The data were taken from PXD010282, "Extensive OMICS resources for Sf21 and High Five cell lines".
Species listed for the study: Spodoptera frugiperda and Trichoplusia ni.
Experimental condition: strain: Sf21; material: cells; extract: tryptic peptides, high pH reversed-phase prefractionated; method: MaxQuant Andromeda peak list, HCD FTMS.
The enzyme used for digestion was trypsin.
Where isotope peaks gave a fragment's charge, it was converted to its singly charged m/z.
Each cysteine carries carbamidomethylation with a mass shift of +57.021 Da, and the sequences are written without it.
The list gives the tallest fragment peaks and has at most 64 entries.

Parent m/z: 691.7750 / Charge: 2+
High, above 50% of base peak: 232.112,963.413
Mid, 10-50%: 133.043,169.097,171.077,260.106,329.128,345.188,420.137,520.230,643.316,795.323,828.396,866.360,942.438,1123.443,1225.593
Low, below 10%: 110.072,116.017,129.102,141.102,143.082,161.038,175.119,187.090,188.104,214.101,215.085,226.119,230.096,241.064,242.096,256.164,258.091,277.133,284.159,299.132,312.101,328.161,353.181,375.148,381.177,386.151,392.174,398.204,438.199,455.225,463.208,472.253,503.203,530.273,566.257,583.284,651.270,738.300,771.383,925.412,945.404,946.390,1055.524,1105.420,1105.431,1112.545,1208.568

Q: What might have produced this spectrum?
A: CVCPAGSMGAGCR, confident

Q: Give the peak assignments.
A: 175.12 is y(1); 392.17 is y(3); 463.21 is y(4); 520.23 is y(5); 651.27 is y(6); 738.30 is y(7); 795.32 is y(8); 866.36 is y(9); 963.41 is y(10); 1123.44 is y(11); 260.11 is b(2); 420.14 is b(3); 375.15 is y(3)-NH3; 503.20 is y(5)-NH3; 945.40 is y(10)-H2O; 946.39 is y(10)-NH3; 1105.43 is y(11)-H2O; 242.10 is b(2)-H2O; 133.04 is a(1); 232.11 is a(2); 141.10 is int PA-CO; 169.10 is int PA; 226.12 is int PAG; 230.10 is int CP-CO; 258.09 is int CP; 329.13 is int CPA; 386.15 is int CPAG